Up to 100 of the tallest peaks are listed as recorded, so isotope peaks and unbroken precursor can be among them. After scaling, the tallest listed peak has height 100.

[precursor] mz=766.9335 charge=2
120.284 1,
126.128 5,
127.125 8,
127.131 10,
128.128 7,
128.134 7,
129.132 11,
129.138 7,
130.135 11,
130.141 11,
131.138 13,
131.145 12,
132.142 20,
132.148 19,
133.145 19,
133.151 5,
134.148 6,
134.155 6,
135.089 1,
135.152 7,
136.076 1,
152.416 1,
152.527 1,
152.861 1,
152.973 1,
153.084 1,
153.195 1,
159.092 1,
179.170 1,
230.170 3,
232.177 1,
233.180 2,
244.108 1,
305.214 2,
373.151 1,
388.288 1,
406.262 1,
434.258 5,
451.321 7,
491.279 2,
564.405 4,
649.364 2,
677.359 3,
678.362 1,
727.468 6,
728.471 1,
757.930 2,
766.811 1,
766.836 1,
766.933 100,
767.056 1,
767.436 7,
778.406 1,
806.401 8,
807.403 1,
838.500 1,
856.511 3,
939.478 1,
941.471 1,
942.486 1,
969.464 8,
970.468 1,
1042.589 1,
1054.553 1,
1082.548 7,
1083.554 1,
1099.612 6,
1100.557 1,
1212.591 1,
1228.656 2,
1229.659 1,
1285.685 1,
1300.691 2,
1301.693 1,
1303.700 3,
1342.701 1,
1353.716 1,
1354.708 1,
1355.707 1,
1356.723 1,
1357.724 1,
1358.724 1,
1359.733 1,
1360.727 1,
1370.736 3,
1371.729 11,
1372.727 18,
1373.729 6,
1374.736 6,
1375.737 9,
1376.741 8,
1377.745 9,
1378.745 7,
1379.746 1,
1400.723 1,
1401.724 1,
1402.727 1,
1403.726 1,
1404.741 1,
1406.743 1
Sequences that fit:
  [+304.2071]-EGWEYLK[+304.2071] (confidence 0.99)
Mods: a TMTpro tag on the N-terminus and a TMTpro tag on K7 | Elemental formula: C60[13C]14H111N11[15N]4O19 | Calculated mass: 1531.8532 Da | Cleavages seen: 6 of 6 | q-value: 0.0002 | From protein: MICOS complex subunit MIC13 (Micos13, Q8R404) | Observed mass: 1531.852 Da
Annotation:
766.933 prec^2+
132.142 tag reporter
133.145 tag reporter
132.148 tag reporter
131.138 tag reporter
131.145 tag reporter
130.141 tag reporter
130.135 tag reporter
129.132 tag reporter
127.131 tag reporter
127.125 tag reporter
806.401 b4
969.464 b5
129.138 tag reporter
128.134 tag reporter
451.321 y1
135.152 tag reporter
767.436 prec^2+ 13C
128.128 tag reporter
1082.548 b6
134.155 tag reporter
727.468 y3
1099.612 y6
134.148 tag reporter
126.128 tag reporter
133.151 tag reporter
434.258 b1
564.405 y2
677.359 b3
856.511 y4
649.364 a3
491.279 b2
757.930 prec-H2O^2+
305.214 intact tag
1042.589 y5
941.471 a5
778.406 a4
406.262 a1
1054.553 a6
970.468 b5 13C
807.403 b4 13C
838.500 y4-H2O
1083.554 b6 13C
373.151 internal GWE
136.076 Y immonium
244.108 internal GW
728.471 y3 13C
159.092 W immonium
678.362 b3 13C

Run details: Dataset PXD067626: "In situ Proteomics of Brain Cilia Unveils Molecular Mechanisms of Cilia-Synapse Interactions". The sample under study is from Mus musculus. Sample conditions: extract: streptavidin-enriched biotinylated proteins; fraction: fraction 5. Digestion of the proteins employed trypsin. Note that fragmentation was by HCD.